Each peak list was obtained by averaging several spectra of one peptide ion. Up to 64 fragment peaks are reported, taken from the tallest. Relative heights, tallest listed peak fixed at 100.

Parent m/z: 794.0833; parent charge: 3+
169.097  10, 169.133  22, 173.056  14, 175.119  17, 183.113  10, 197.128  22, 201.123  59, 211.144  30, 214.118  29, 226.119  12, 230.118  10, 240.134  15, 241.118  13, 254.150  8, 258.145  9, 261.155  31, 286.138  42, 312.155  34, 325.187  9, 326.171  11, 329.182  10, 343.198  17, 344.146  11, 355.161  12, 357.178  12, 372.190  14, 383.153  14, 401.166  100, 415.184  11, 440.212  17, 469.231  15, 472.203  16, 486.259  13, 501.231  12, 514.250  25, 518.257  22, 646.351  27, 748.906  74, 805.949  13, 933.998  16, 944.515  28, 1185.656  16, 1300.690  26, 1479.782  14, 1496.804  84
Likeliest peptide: GDIDIADALPVDQLNALKQENK (high, 99%)
PTMs: none
Calculated monoisotopic mass: 2379.2282 Da
Cleavages seen: 11 of 21
Protein: Probable D,D-dipeptide-binding periplasmic protein DdpA (ddpA, P76128)
Location: 245-266
Order not shown by the fragments: G1-D2, A6-L9, P10-V11, Q13-L14, N15-L17, Q19-E20, N21-K22
Peak labels:
261.155	y2
518.257	y4
646.351	y5
944.515	y8
1185.656	y10
1300.690	y11
1496.804	y13
748.906	y13^2
933.998	y17^2
173.056	b2
286.138	b3
401.166	b4
514.250	b5
372.190	y3-H2O
501.231	y4-NH3
1479.782	y13-NH3
383.153	b4-H2O
258.145	a3
486.259	a5
169.133	int(PV-CO)
197.128	int(PV)
211.144	int(LP)
312.155	int(PVD)
344.146	int(DID)
357.178	int(DQL)
415.184	int(DIAD)
440.212	int(PVDQ)

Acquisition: The sample material stems from Escherichia coli. Fragmentation technique: HCD.